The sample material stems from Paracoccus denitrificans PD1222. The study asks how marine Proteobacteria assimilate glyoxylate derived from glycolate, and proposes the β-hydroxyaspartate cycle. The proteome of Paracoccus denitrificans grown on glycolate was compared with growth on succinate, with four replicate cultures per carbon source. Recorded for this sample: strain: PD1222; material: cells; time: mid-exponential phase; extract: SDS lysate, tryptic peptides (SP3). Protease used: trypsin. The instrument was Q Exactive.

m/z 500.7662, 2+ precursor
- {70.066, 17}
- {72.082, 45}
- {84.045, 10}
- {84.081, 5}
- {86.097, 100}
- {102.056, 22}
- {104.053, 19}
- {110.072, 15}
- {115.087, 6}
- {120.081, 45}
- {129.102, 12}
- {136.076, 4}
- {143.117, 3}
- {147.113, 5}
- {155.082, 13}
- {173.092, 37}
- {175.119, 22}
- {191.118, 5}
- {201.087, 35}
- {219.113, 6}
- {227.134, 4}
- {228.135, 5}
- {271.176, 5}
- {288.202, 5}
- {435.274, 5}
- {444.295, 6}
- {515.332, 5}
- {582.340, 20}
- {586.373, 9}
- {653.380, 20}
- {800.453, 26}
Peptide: AEFAFFLR [99%]
Elemental formula: C50H69N11O11 | Theoretical neutral mass: 999.5178 Da | Error: +0.0 ppm | Cleavages seen: 6 of 7 | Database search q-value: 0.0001 | Organism: Paracoccus denitrificans | Measured neutral mass: 999.518 Da | Stretches of unproven order: A1-E2
Peak assignments: [(86.097, "imm. L/I"), (120.081, "imm. F"), (173.092, "a2"), (201.087, "b2"), (800.453, "y6"), (102.056, "imm. E"), (175.119, "y1"), (582.340, "y4"), (653.380, "y5"), (84.045, "imm. E-H2O"), (219.113, "internal FA"), (288.202, "y2"), (191.118, "internal FA-CO"), (435.274, "y3"), (271.176, "y2-NH3")]